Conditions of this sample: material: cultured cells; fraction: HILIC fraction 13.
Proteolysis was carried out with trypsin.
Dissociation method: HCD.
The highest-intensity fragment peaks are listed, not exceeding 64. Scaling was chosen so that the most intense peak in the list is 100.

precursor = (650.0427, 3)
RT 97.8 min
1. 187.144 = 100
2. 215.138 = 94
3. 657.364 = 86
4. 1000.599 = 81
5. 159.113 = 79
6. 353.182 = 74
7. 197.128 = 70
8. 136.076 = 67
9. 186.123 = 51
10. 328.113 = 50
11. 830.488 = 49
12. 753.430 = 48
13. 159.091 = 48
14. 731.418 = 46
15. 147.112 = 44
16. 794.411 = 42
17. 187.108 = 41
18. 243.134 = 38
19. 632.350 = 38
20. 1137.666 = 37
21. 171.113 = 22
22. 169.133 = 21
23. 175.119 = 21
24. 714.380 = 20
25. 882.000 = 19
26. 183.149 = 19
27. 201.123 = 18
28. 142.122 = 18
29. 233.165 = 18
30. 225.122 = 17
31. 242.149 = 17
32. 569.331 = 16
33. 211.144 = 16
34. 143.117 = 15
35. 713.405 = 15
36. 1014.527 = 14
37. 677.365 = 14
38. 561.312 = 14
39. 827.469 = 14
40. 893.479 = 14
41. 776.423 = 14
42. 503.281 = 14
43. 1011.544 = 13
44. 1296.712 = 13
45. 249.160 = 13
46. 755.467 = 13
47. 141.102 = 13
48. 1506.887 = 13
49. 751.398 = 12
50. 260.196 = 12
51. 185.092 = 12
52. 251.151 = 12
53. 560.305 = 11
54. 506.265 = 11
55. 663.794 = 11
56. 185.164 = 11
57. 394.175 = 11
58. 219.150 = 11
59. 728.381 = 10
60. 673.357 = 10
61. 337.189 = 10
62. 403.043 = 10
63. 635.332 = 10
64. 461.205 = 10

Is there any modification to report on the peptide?
No modification to report.

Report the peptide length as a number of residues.
Number of residues: 19.

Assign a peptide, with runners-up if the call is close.
GKGSLPLSAHGIVVAWLSR [99%]

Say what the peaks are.
1000.599 y9 | 186.123 b2 | 830.488 y7 | 753.430 y14 2+ | 159.091 imm(W) | 731.418 y6 | 632.350 y5 | 175.119 y1 | 882.000 y17 2+ | 569.331 y10 2+ | 713.405 y6-H2O | 561.312 y4 | 503.281 b11 2+